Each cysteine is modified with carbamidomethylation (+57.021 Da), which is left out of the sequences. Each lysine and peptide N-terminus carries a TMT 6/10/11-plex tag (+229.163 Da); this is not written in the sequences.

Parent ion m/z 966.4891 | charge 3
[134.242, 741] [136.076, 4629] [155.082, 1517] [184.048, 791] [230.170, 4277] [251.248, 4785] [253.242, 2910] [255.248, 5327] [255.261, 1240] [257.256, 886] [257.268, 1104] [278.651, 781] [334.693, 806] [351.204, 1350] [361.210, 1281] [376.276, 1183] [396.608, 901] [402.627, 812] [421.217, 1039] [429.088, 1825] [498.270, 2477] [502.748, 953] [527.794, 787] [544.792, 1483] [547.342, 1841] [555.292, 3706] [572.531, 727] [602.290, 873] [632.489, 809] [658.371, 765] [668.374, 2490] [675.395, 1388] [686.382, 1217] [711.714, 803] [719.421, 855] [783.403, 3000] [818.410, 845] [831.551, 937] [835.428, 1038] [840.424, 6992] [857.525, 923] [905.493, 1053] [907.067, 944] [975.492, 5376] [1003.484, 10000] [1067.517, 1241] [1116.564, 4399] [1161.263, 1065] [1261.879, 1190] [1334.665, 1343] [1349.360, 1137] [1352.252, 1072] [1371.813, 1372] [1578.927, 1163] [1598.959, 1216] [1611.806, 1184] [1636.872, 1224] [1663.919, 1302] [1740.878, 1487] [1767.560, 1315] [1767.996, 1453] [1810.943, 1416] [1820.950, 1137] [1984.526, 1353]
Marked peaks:
ion	m/z
b_7	1003.484
b_6	840.424
a_7	975.492
Imm-Y	136.076
b_8	1116.564
cleaved tag	230.170
b_3	555.292
b_5	783.403
b_4	668.374
b_2	498.270
y_3	547.342
internal-PG	155.082
y_4	675.395
y_10	1334.665
b_1	361.210
y_7	1067.517
y_1	376.276
y_5	835.428
y_5-17	818.410
b_4^2	334.693
y_4-17	658.371
Rank 1: MHGIN[+0.9840]GYLYGNLPGLTMCQGNK
Estimated confidence: 99%
Modified residues: deamidation on N5 | Calculated monoisotopic mass: 2896.4440 Da | Backbone bonds with an ion: 14 of 21 | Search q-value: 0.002 | Measured neutral mass: 2896.445 Da | Order not fixed by the main ion series: Y9-L12, P13-L15, T16-M17, G20-N21

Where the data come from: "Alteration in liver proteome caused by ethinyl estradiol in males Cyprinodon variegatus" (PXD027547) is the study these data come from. The sample is from Cyprinodon variegatus. Conditions of this sample: run type: fraction series; material: liver; sex: male; TMT mix: 5 ethinyl estradiol 100 ng/L pools and 5 solvent control (DMSO) pools; time: 7 days exposure. The digestion used trypsin. Analysis was carried out on LTQ Orbitrap Elite.